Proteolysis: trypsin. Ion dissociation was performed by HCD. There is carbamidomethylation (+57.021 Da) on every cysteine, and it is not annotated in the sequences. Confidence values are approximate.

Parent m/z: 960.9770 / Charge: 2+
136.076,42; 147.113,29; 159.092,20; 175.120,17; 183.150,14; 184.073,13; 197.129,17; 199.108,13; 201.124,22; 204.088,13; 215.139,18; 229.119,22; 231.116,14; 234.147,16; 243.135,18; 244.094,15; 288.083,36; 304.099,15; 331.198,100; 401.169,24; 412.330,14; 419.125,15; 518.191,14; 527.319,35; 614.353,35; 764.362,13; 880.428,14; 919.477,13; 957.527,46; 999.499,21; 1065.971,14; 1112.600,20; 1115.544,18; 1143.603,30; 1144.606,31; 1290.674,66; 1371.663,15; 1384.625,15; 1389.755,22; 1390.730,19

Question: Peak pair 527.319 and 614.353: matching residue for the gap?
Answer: The spacing comes out at 87.034. That corresponds to serine (S), residue mass 87.032.

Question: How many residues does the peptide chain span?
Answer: The peptide is 17 residues long.

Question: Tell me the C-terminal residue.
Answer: Lysine, written K.

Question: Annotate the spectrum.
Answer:
- y1, 147.11
- imm(W), 159.09
- int. PV, 197.13
- a2, 201.12
- int. EL-CO, 215.14
- b2, 229.12
- int. MV, 231.12
- y2, 234.15
- int. EL, 243.14
- int. DGD, 288.08
- int. GDM, 304.10
- y3, 331.20
- b4, 401.17
- int. DGDM, 419.13
- y5, 527.32
- y6, 614.35
- y9, 957.53
- y10, 1143.60
- y10 isotope, 1144.61
- y11, 1290.67
- y12, 1389.76

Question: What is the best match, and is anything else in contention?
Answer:
1. IDGDMVFWTELSPVPSK, confident

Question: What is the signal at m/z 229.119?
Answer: The identity of the m/z 229.119 peak is b2: the first 2 residues (ID), charge 1+.

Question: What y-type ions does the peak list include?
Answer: y1, y2, y3, y5, y6, y9, y10, y11 and y12.

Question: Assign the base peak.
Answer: Ion y3 is the peak at m/z 331.198: the last 3 residues (PSK), charge 1+.

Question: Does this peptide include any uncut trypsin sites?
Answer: Missed cleavages: none.